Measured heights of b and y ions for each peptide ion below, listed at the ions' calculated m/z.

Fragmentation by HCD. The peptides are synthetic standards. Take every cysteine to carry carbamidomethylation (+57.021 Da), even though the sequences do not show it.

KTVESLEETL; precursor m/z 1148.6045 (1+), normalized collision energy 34
132.102,7 y1
230.150,19 b2
233.150,11 y2
329.218,29 b3
458.261,77 b4
491.235,4 y4
545.293,59 b5
658.377,100 b6
787.420,94 b7
820.393,6 y7
916.462,89 b8
1017.510,47 b9

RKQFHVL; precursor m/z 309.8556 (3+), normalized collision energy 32
132.102,47 y1
143.105,4 b2++
231.170,5 y2
285.203,28 b2
349.198,100 b5++
368.229,5 y3
413.262,13 b3
515.298,10 y4
560.330,11 b4
697.389,12 b5

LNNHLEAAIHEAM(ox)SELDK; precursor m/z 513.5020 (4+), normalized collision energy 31
147.113,39 y1
228.134,14 b2
262.140,33 y2
296.664,3 b5++
361.185,2 b6++
375.224,27 y3
414.879,3 b11+++
479.236,24 b4
504.266,14 y4
538.240,46 y9++
570.610,28 y15+++
591.298,23 y5
594.782,6 y10++
597.289,10 b16+++
608.625,29 y16+++
621.815,4 b11++
630.300,10 y11++
635.632,29 b17+++
646.639,100 y17+++
657.333,13 b12++
665.819,27 y12++
730.340,24 y13++
730.851,25 b13++
738.334,10 y6
774.367,3 b14++
786.882,25 y14++
809.371,22 y7
855.412,8 y15++
863.437,21 b8
938.414,25 y8
976.521,3 b9
1075.472,15 y9

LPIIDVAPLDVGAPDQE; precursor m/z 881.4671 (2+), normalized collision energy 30
148.060,3 y1
211.144,9 b2
276.119,18 y2
324.228,12 b3
391.146,7 y3
437.312,3 b4
488.199,100 y4
552.339,9 b5
559.236,8 y5
616.257,5 y6
651.408,10 b6
715.326,2 y7
722.445,21 b7
1040.490,5 y10
1047.609,8 b10
1111.527,2 y11
1146.677,2 b11
1203.698,3 b12
1274.735,5 b13

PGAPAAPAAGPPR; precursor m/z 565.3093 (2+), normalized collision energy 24
155.081,14 b2
226.119,63 b3
323.171,6 b4
333.190,2 y7++
368.709,1 y8++
369.224,2 y3
394.208,10 b5
426.246,5 y4
452.754,100 y10++
465.246,44 b6
488.272,21 y11++
497.283,2 y5
516.783,2 y12++
633.336,1 b8
665.373,75 y7
704.373,3 b9
736.410,16 y8
761.394,2 b10
807.447,11 y9
904.500,80 y10
975.537,3 y11
1032.558,11 y12

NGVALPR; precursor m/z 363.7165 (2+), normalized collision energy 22
172.072,20 b2
175.119,2 y1
271.140,26 b3
272.172,13 y2
278.184,2 y5++
342.177,1 b4
385.256,13 y3
456.293,100 y4
555.361,14 y5
612.383,10 y6

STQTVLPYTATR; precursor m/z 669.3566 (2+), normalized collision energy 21
189.087,3 b2
317.146,6 b3
347.204,2 y3
418.193,13 b4
448.251,2 y4
517.262,23 b5
575.317,15 y10++
611.315,2 y5
630.346,18 b6
708.367,81 y6
821.452,100 y7
920.520,17 y8
1021.568,21 y9
1149.626,2 y10

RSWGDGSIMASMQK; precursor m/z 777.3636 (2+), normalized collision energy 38
147.113,49 y1
275.171,32 y2
406.212,11 y3
493.244,18 y4
602.268,98 b5
746.322,47 b7
859.406,100 b8
990.446,48 b9
1061.483,28 b10
1148.515,50 b11
1279.556,19 b12

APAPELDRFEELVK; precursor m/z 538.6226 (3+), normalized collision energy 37
147.113,58 y1
169.097,92 b2
240.134,12 b3
246.181,28 y2
359.265,9 y3
460.764,4 y7++
488.308,6 y4
518.277,2 y8++
574.819,14 y9++
617.350,1 y5
628.301,1 b11++
639.340,14 y10++
687.867,100 y11++
723.385,34 y12++
764.419,2 y6
771.912,5 y13++
1035.547,2 y8
1148.631,4 y9
1255.595,1 b11
1277.674,4 y10
1374.726,3 y11

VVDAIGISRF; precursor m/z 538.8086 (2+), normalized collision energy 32
166.086,3 y1
199.144,24 b2
314.171,32 b3
322.187,2 y2
385.208,18 b4
409.219,9 y3
522.303,9 y4
579.325,89 y5
692.409,34 y6
763.446,31 y7
878.473,100 y8
911.531,2 b9
977.541,10 y9

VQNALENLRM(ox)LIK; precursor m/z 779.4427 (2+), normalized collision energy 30
147.113,68 y1
228.134,100 b2
260.197,43 y2
342.177,36 b3
413.214,46 b4
593.306,46 b10++
649.848,18 b11++
665.879,29 y11++
729.909,64 y12++
903.544,29 y7
1032.587,36 y8
1038.569,25 b9
1145.671,32 y9
1185.604,14 b10
1216.708,25 y10
1330.751,61 y11
1411.773,21 b12

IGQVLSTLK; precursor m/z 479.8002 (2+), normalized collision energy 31
147.113,9 y1
171.113,18 b2
299.171,23 b3
361.245,10 y3
394.747,6 y7++
398.240,11 b4
448.277,37 y4
561.361,36 y5
660.429,40 y6
788.488,20 y7
845.509,100 y8

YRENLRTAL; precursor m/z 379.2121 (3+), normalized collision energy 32
132.102,50 y1
203.139,5 y2
282.132,2 b4++
320.172,16 b2
416.725,100 b6++
449.214,13 b3
460.288,35 y4
467.249,69 b7++
486.783,16 y8++
502.767,25 b8++
563.257,37 b4
573.372,11 y5
676.341,15 b5
687.415,2 y6
933.490,3 b7